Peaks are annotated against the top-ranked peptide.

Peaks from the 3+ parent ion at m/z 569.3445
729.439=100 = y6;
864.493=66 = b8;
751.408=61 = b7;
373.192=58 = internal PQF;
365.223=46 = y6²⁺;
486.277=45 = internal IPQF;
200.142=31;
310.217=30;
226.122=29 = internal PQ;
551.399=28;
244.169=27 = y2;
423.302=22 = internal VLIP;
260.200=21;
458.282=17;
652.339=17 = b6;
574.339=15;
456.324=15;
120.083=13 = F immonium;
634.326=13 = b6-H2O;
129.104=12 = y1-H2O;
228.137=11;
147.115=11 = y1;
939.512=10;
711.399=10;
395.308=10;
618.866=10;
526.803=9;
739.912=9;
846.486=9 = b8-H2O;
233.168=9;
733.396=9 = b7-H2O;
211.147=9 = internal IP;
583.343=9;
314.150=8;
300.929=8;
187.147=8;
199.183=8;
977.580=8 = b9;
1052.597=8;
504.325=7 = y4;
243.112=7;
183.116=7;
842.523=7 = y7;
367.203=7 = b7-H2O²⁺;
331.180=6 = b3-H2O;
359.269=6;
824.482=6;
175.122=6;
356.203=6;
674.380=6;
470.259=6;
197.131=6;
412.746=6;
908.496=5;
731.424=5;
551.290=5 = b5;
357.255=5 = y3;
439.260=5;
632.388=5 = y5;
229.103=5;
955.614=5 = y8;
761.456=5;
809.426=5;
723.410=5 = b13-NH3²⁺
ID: KGYTTTVLIPQFIPK, probability 99%
Modifications: none
Mass error: +17.7 ppm
Matched intensity: 62%
Protein match: APC family permease (RAK27_02415, A0AAW9JLT1)
Protein's organism: Carnobacterium maltaromaticum
Measured neutral mass: 1705.012 Da

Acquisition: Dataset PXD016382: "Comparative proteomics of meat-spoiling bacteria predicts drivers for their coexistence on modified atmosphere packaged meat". Recorded for this sample: material: bacterial cells; medium: meat simulation medium; time: exponential growth phase. Proteins were cut into peptides with trypsin. The peptide ions were fragmented by HCD; the mass spectrometer was Q Exactive HF-X.